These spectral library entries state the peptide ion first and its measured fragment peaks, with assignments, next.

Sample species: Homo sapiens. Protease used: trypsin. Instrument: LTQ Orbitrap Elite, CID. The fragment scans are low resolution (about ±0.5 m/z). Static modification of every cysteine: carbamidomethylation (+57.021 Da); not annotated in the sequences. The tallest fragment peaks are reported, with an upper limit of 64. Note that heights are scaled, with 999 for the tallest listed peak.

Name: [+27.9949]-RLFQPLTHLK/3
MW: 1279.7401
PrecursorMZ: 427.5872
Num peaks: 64
129.03 111
168.18 25
175.18 30
183.23 19
185.14 37 b1
234.14 41
242.13 55
249.20 39
252.09 65
260.36 20 y2
269.66 18
272.09 15
273.13 45
280.28 29 b2-H2O
281.11 23
285.27 19
287.26 133 b4++
291.26 51
294.23 76
296.18 16
312.20 999
313.13 151
315.26 25
316.65 39
335.81 97 b5++
338.31 28
345.84 287 y6-H2O++
354.81 421 y6++
356.26 155
363.29 51
375.17 66
388.19 141
399.19 34
400.33 224
445.41 361 b3
446.34 61 b3 iso1
453.10 43
462.32 434
463.70 18
468.66 83
480.34 86 y4-H2O
498.40 381 y4
499.52 24 y4 iso1
502.36 21 b8-H2O++
511.39 105 b8++
530.59 48
553.93 84
557.54 34
573.42 469 b4
574.40 133 b4 iso1
576.89 70
611.46 105 y5
612.72 34
636.33 17
641.65 47
653.50 34
690.65 61
708.65 316 y6
709.54 28 y6 iso1
723.42 72
735.56 20
753.42 29
783.58 48 b6
1021.65 22 b8
ID confidence: high, 85%

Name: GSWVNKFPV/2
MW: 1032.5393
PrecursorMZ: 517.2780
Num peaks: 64
187.02 46
215.19 484 y2
216.15 69
226.15 59
232.99 70
253.29 47
272.16 52
305.93 51
313.18 130 b3-H2O
339.75 76
362.20 69 y3
363.34 62
370.26 88
375.33 66
387.34 70
388.27 72
391.67 49
416.91 56
430.30 84 b4
437.58 53
438.43 106
445.80 49
448.40 47
450.23 63
458.91 453 b8++
464.28 53
465.23 44
473.46 123 y4-NH3
474.43 57
481.79 248
483.31 72
487.85 56
490.39 87 y4
551.95 57
559.68 47
562.49 52
579.24 71
581.88 51
583.93 106
604.31 335 y5
606.22 136
610.83 150
613.98 57
621.76 104
638.91 74
643.41 65
647.28 66
651.14 56
654.43 92 b6-H2O
663.49 59
676.32 52
703.24 88 y6
704.75 45
707.26 72
711.42 59
724.36 73
726.43 61
734.59 45
784.52 46
801.51 168 b7-H2O
802.50 75
819.45 999 b7
820.43 390 b7 iso1
958.84 58
ID confidence: very high, 99%